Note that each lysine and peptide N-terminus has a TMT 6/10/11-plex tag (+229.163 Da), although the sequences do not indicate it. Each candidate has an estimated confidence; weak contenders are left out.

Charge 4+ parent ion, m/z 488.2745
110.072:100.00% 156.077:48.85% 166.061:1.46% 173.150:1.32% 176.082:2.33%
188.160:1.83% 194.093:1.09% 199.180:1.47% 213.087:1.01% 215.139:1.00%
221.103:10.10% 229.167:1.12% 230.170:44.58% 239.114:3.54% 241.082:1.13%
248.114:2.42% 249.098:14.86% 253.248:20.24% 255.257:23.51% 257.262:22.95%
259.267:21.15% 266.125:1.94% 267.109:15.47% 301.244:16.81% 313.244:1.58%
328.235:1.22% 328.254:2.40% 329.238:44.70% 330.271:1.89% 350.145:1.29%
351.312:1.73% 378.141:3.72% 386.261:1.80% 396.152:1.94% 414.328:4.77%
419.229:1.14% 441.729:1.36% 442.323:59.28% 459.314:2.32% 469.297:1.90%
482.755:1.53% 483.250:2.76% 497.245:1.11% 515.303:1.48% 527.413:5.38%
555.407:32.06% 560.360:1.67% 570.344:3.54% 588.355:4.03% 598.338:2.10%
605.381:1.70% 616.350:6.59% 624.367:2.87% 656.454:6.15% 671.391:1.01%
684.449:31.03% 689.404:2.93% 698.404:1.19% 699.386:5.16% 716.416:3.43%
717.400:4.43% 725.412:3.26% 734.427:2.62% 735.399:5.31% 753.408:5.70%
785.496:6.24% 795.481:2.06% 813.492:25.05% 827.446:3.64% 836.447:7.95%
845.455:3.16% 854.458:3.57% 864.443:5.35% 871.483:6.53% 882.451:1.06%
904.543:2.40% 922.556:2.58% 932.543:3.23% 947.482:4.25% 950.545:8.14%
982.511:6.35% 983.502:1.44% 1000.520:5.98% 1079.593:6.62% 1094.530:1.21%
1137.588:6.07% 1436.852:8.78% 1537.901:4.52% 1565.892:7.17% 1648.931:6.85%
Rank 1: VLLEEHEKETQH
Est. probability: 0.99
Runners-up: n/a
Modified residues: only the fixed ones | Formula: C80[13C]8H142N20[15N]2O27 | Calculated monoisotopic mass: 1949.0624 Da | Intensity explained: 73% | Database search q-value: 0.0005 | Neutral mass: 1949.069 Da | Peptide ends: one end was not made by the enzyme
Assigned peaks:
y1: 156.08
y5: 871.48
y6: 1000.52
y7: 1137.59
b1: 329.24
b2: 442.32
b3: 555.41
b4: 684.45
b5: 813.49
b6: 950.55
b7: 1079.59
b8: 1436.85
b9: 1565.89
y2-H2O: 266.13
y2-NH3: 267.11
y5-NH3: 854.46
y6-H2O: 982.51
y6-NH3: 983.50
b5-H2O: 795.48
b6-H2O: 932.54
b10-H2O: 1648.93
a1: 301.24
a2: 414.33
a3: 527.41
a4: 656.45
a5: 785.50
a6: 922.56
a9: 1537.90
int. EEH-H2O: 378.14
int. EEH: 396.15
int. KET-H2O: 570.34
int. KET: 588.36
int. EKE-H2O: 598.34
int. EKE: 616.35
int. HEK: 624.37
int. KETQ: 716.42
int. EKET: 717.40
int. EHEK: 753.41
Imm-H: 110.07
cleaved tag: 230.17

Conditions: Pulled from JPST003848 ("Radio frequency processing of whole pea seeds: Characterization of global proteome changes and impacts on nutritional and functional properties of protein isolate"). Species sampled: Lathyrus oleraceus subsp. oleraceus. Conditions of this sample: material: seed protein isolate. Enzymatic digestion was performed using trypsin. Run on Q Exactive.